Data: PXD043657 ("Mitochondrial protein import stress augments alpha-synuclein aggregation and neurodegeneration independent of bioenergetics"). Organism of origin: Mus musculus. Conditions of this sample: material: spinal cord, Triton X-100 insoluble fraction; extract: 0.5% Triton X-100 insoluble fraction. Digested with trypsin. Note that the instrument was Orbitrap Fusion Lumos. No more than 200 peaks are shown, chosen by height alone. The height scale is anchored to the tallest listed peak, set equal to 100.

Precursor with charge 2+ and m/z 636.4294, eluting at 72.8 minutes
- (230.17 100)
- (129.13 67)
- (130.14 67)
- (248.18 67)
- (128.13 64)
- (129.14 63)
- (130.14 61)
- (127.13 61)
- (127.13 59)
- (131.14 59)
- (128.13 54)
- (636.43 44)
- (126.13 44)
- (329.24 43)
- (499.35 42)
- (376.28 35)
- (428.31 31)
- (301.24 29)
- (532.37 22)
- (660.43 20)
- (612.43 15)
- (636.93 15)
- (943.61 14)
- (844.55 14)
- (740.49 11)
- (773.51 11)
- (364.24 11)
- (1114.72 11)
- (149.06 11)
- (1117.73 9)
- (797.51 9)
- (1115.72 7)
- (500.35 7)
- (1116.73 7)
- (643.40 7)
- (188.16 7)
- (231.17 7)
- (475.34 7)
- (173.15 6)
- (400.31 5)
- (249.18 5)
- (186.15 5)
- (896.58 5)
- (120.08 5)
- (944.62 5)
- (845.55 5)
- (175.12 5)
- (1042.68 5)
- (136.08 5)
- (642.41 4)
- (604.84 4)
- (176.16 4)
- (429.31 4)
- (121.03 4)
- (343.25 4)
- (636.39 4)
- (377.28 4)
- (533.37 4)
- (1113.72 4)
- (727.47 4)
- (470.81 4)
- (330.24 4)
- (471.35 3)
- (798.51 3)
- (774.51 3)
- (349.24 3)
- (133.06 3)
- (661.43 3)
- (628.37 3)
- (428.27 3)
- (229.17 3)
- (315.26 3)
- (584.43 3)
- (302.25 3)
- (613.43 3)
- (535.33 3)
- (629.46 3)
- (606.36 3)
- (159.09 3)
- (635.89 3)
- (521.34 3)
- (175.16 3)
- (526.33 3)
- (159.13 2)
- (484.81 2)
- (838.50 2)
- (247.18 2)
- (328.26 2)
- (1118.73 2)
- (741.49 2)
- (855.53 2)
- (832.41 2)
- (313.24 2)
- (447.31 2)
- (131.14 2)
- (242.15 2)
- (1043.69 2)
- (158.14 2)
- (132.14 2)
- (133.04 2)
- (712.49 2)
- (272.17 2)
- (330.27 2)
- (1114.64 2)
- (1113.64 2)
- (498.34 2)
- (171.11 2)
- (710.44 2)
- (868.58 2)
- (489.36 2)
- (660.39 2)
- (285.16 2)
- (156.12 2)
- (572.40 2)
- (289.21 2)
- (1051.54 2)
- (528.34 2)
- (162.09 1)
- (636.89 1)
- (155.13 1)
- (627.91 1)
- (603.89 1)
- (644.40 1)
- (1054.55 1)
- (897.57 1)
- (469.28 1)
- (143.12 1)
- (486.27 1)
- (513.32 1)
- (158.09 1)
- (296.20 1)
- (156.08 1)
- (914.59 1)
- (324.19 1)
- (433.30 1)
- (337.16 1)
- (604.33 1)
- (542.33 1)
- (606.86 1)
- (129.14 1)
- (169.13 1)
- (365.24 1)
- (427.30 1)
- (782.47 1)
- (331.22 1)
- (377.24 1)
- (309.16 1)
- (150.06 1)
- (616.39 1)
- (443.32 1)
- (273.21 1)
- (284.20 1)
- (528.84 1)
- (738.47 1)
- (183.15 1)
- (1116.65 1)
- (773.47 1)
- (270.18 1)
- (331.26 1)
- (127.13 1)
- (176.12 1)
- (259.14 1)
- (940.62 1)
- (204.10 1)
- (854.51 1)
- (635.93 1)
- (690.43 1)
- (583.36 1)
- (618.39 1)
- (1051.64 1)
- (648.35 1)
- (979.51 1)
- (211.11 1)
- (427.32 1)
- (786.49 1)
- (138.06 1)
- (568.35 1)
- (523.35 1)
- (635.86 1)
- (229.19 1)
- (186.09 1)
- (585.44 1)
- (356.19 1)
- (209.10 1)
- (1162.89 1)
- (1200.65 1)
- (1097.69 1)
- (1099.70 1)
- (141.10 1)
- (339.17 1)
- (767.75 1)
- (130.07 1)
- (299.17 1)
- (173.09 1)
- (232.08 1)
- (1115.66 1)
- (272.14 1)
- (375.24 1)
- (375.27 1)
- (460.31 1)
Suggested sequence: (tmt)-VVAIQGVK(tmt)
Certainty: high
Formula: C53[13C]8H108N12[15N]2O14
Theoretical neutral mass: 1270.8379 Da
Mass error: +5.0 ppm
Share of listed intensity explained: 76%
Bond coverage: 7 of 7
Ion assignments: 376.28: y1+; 475.34: y2+; 532.37: y3+; 660.43: y4+; 773.51: y5+; 844.55: y6+; 943.61: y7+; 329.24: b1+; 428.31: b2+; 499.35: b3+; 612.43: b4+; 740.49: b5+; 797.51: b6+; 896.58: b7+; 642.41: y4-H2O+; 643.40: y4-NH3+; 301.24: a1+; 400.31: a2+; 471.35: a3+; 584.43: a4+; 712.49: a5+; 868.58: a7+; 627.91: p-NH3++; 636.43: p++; 143.12: int. VA-CO; 158.09: int. QG-CO; 171.11: int. VA; 186.09: int. QG; 242.15: int. IQ; 284.20: int. VAI; 285.16: int. QGV; 299.17: int. IQG; 230.17: tag ion; 126.13: reporter; 127.13: reporter; 127.13: reporter; 127.13: reporter; 128.13: reporter; 128.13: reporter; 129.13: reporter; 129.14: reporter; 129.14: reporter; 130.14: reporter; 130.14: reporter; 131.14: reporter; 131.14: reporter; 132.14: reporter isotope; 231.17: tag ion isotope; 302.25: a1+ isotope; 330.24: b1+ isotope; 377.28: y1+ isotope; 429.31: b2+ isotope; 500.35: b3+ isotope; 533.37: y3+ isotope; 585.44: a4+ isotope; 613.43: b4+ isotope; 636.93: p++ isotope; 644.40: y4-NH3+ isotope; 661.43: y4+ isotope; 741.49: b5+ isotope; 774.51: y5+ isotope; 798.51: b6+ isotope; 845.55: y6+ isotope; 897.57: b7+ isotope; 944.62: y7+ isotope